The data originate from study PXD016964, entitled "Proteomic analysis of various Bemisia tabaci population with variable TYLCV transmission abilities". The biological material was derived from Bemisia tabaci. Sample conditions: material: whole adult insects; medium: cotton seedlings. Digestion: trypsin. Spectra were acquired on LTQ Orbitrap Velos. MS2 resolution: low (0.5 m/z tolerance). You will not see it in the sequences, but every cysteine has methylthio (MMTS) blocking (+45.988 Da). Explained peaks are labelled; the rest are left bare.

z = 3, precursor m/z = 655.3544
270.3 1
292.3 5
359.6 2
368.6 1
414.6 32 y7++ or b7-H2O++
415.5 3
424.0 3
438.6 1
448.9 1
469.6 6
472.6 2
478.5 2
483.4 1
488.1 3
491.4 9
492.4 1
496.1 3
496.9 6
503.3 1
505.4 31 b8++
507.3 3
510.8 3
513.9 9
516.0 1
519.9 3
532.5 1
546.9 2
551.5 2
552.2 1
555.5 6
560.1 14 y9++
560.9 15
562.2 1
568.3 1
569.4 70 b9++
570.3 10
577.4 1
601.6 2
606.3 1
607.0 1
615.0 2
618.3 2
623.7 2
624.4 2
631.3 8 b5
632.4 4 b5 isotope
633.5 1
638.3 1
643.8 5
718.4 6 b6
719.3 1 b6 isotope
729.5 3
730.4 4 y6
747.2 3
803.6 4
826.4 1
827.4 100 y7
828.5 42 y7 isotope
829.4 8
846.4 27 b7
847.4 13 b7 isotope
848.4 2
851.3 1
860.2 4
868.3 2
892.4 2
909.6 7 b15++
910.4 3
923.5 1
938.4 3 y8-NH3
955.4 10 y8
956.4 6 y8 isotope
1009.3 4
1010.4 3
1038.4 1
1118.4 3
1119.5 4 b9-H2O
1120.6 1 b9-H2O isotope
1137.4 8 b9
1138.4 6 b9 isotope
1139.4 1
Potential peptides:
#1 LRFDVSQYQPEEIIVK [almost certain]
Elemental formula: C90H142N22O27; Precursor mass error: -0.1 ppm; Intensity explained: 69%; Bonds covered: 7 of 15; Residues whose order the peaks leave open: L1-V5, E11-V15